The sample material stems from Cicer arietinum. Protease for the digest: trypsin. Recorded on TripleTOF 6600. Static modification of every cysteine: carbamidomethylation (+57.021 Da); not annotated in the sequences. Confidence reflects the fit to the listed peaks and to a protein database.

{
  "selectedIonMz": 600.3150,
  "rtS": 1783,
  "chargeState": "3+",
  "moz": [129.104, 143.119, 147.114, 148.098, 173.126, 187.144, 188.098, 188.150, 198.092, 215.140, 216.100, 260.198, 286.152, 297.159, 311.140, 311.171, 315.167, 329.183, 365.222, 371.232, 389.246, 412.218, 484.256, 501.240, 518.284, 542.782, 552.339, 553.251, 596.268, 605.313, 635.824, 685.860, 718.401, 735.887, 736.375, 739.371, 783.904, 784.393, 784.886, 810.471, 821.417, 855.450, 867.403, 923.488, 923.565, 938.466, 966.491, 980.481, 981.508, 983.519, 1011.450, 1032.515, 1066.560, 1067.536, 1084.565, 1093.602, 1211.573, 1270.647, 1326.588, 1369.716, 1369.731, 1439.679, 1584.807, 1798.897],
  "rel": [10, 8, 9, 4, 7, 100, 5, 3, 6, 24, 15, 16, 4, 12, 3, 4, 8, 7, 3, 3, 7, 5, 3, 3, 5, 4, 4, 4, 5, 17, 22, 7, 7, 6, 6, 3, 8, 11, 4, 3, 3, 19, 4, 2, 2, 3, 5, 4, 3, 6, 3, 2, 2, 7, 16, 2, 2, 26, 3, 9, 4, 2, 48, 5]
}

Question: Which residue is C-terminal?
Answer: K, lysine.

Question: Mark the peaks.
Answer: {"129.10": "y1-H2O", "147.11": "y1", "187.14": "a2", "215.14": "b2", "216.10": "int. NT", "260.20": "y2", "297.16": "int. NTV-H2O", "311.17": "b3-H2O", "315.17": "int. NTV", "329.18": "b3", "371.23": "y3-H2O", "389.25": "y3", "412.22": "b4-H2O", "518.28": "y4", "542.78": "y9++", "553.25": "int. WTQH", "605.31": "y5", "635.82": "y10++", "718.40": "y6", "735.89": "y12++", "783.90": "y13-H2O++", "784.39": "y13-NH3++", "966.49": "y8-NH3", "983.52": "y8", "1066.56": "y9-H2O", "1067.54": "y9-NH3", "1084.57": "y9", "1270.65": "y10", "1369.72": "y11", "1584.81": "y13"}

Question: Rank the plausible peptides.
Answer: TLNTVWTQHLSEEIK (prob. 0.99)

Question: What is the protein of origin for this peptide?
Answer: 50S ribosomal protein L3 (LOC101490160, A0A1S2XYD5), residues 101 to 115.

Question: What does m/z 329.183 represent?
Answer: mz=329.183; ion=b3; description=the first 3 residues (TLN), charge 1+

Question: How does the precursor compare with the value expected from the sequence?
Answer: The mass error is -1.6 ppm, as the calculated m/z is 600.3160.

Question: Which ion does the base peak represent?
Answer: The identity of the m/z 187.144 peak is a2: the first 2 residues (TL), charge 1+, minus CO.